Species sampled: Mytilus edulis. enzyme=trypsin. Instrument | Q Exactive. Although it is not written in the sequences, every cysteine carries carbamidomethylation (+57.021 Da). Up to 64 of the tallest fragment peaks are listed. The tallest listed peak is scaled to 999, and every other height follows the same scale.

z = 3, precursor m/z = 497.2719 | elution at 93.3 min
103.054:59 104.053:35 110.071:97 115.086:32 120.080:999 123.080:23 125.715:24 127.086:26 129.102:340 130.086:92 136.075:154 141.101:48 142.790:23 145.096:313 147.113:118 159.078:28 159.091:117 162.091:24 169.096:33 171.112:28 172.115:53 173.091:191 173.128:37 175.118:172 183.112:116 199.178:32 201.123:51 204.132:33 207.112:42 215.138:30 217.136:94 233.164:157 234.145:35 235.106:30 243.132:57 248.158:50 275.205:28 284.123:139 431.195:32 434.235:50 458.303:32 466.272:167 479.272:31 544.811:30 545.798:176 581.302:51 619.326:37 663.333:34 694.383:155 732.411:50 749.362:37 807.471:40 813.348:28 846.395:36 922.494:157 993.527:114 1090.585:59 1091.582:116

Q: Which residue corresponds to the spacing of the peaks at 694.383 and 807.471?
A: Gap 113.088: leucine or isoleucine (L/I), residue mass 113.084.

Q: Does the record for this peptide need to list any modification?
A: No, none.

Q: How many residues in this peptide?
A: The peptide is 13 residues long.

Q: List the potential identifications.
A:
1) TALNPADIIDKYR | almost certain, 99%

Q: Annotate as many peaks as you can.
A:
m/z 136.075: Y immonium
m/z 145.096: a(2)
m/z 173.091: b(2)
m/z 175.118: y(1)
m/z 284.123: internal PAD
m/z 466.272: y(3)
m/z 545.798: y(9) 2+
m/z 581.302: y(4)
m/z 694.383: y(5)
m/z 807.471: y(6)
m/z 922.494: y(7)
m/z 993.527: y(8)
m/z 1090.585: y(9)